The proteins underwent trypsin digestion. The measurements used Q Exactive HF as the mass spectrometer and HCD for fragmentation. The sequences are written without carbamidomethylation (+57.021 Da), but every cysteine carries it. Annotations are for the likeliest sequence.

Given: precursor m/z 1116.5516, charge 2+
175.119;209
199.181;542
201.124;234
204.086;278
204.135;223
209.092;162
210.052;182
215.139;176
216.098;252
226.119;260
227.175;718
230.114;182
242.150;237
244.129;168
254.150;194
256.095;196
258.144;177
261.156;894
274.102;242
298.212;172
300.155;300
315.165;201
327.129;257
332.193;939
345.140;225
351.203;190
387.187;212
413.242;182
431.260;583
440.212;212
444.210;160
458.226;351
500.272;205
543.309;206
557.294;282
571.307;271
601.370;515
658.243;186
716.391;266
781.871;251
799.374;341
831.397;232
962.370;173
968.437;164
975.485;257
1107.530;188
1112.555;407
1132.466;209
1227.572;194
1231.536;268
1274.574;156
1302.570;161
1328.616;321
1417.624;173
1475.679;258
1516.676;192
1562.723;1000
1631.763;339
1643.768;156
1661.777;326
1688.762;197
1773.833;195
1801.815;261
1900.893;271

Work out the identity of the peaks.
[(261.156, "y2"), (332.193, "y3"), (431.260, "y4"), (601.370, "y6"), (716.391, "y7"), (975.485, "y9"), (1112.555, "y10"), (1227.572, "y11"), (1328.616, "y12"), (1475.679, "y13"), (1562.723, "y14"), (781.871, "y14++"), (1661.777, "y15"), (831.397, "y15++"), (227.175, "b2"), (298.212, "b3"), (413.242, "b4"), (500.272, "b5"), (571.307, "b6"), (1417.624, "b13"), (1631.763, "b15"), (1688.762, "b16"), (1801.815, "b17"), (1900.893, "b18"), (244.129, "y2-NH3"), (315.165, "y3-NH3"), (1643.768, "y15-H2O"), (199.181, "a2"), (543.309, "a6"), (1773.833, "a17"), (1107.530, "precursor-H2O++"), (256.095, "internal-ADS-H2O"), (258.144, "internal-SAV"), (274.102, "internal-ADS"), (300.155, "internal-LAD"), (345.140, "internal-ADSA"), (387.187, "internal-LADS")]

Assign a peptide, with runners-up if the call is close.
LLADSAVSFTDHCVDGIVANK (prob. 99%)

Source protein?
Probable fumarate hydratase, mitochondrial (fum-1, O17214, Caenorhabditis elegans), residues 413 to 433.

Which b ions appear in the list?
b2, b3, b4, b5, b6, b13, b15, b16, b17 and b18.

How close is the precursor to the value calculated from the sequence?
A theoretical m/z of 1116.5519 puts the error at -0.3 ppm.